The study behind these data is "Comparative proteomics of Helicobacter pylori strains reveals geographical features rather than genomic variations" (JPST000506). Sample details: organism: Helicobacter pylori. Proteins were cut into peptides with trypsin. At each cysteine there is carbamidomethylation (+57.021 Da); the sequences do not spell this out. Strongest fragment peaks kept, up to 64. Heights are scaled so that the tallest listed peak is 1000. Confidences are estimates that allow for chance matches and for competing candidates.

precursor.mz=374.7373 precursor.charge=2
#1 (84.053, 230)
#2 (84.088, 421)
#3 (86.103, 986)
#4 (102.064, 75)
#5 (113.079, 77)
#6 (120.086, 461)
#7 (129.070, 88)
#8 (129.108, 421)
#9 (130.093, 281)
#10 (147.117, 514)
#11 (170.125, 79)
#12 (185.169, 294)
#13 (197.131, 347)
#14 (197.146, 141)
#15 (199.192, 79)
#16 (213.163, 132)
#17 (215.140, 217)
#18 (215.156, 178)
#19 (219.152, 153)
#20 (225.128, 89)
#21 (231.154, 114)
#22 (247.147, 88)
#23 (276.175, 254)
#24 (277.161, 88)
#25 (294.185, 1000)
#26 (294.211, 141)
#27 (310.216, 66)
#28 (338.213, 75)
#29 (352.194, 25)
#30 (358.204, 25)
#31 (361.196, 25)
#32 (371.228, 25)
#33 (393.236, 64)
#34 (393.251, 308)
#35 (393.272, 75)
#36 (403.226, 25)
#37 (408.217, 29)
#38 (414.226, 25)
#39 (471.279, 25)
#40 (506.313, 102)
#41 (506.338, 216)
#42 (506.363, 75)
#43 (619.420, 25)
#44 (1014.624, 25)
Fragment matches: y2 294.185 | y1 147.117 | y2-18 276.175 | b5-18(2+) 219.152 | y2-17 277.161 | y4 408.217
Possible identities:
* KVIGGFK [99%]
PTMs: none
Molecular formula: C36H61N9O8
Calculated mass: 747.4643 Da
Intensity explained: 25%
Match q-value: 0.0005